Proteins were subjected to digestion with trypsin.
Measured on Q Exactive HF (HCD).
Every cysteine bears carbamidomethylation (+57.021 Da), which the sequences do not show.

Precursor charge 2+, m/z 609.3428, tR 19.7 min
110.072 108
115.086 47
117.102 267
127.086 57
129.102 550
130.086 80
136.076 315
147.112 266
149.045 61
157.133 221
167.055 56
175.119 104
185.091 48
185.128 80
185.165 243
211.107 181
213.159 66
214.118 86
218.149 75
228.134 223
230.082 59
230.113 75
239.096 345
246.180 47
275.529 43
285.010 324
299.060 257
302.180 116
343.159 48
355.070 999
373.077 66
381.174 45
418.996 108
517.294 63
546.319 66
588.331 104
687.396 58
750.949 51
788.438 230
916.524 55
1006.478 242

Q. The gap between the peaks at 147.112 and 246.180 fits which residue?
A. Observed difference: 99.068. Matching residue: valine (V). Residue mass: 99.068.

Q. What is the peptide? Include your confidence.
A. VQTTTVAAEAVK
Est. probability: 0.99

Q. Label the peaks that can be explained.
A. 129.102 [y1-H2O], 130.086 [y1-NH3], 147.112 [y1], 211.107 [b2-NH3], 228.134 [b2], 246.180 [y2], 517.294 [y5], 588.331 [y6], 687.396 [y7], 788.438 [y8]

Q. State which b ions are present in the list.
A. b2.